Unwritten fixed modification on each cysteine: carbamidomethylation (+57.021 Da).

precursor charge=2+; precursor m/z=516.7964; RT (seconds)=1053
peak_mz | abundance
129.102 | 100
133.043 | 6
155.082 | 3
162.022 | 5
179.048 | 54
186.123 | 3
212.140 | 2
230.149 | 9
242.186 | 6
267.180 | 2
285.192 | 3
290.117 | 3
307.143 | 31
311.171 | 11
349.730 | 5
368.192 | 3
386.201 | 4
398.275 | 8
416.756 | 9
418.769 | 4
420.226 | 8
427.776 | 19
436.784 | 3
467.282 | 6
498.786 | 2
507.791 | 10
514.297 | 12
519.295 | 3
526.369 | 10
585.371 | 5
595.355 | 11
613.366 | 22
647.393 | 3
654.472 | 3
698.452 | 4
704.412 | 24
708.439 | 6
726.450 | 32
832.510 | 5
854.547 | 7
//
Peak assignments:
immonium C(cam)	133.043
y1	179.048
int. KG	186.123
int. TK-H2O	212.140
int. TK	230.149
int. IK	242.186
int. GKV	285.192
y2-NH3	290.117
y2	307.143
b3-H2O	311.171
b4-H2O	368.192
b4	386.201
int. GKVI	398.275
y7++	416.756
b8-H2O++	418.769
y3	420.226
b8++	427.776
y8++	467.282
parent-H2O++	507.791
b5	514.297
y4	519.295
a6	585.371
b6-H2O	595.355
b6	613.366
y5	647.393
a7	698.452
y6	704.412
b7-H2O	708.439
b7	726.450
y7	832.510
b8	854.547
Putative peptide: (+42.01)-GTKGKVIKC 99%
Formula: C44H81N13O13S | Calculated mass: 1031.5798 Da | Mass error: -1.5 ppm | Taxon: Homo sapiens | Neutral mass: 1031.578 Da

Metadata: The sample is from Homo sapiens. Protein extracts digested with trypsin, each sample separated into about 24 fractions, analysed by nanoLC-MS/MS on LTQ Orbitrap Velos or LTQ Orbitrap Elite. Peptides were fragmented with HCD.